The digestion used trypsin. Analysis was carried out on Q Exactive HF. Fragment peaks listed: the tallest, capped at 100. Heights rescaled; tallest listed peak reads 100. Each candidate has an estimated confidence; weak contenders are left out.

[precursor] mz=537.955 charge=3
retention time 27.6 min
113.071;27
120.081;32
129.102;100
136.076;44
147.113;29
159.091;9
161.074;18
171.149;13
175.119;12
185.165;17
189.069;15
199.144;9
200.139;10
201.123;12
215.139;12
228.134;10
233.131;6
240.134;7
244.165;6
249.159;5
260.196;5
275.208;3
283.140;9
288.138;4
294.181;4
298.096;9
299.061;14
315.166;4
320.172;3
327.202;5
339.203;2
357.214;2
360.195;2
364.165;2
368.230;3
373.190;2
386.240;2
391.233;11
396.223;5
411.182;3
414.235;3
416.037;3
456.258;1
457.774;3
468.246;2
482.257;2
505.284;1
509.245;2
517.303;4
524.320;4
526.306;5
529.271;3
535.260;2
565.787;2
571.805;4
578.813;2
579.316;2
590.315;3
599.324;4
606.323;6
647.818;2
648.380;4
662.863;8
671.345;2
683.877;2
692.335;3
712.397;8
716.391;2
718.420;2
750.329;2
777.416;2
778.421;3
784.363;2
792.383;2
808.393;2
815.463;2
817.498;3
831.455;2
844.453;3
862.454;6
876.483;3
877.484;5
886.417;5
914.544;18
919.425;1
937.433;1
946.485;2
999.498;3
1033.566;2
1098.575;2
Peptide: GMVLC[Carbamidomethyl]HPGQIKPFK
ID confidence: secure, 99%
Alternatives: -
Modified residues: carbamidomethylation on C5
Observed mass: 1610.843 Da
Assigned peaks: 129.102 is y1-H2O, 120.081 is imm F, 147.113 is y1, 161.074 is a2, 914.544 is y8, 189.069 is b2, 391.233 is y3, 283.140 is internal PGQ, 712.397 is y12 2+, 662.863 is y11 2+, 606.323 is y10 2+, 526.306 is y9 2+, 396.223 is internal PGQI, 288.138 is b3, 524.320 is internal PGQIK, 294.181 is y2, 457.774 is y8 2+, 817.498 is y7, 411.182 is internal LC[Carbamidomethyl]H, 373.190 is internal VLC[Carbamidomethyl]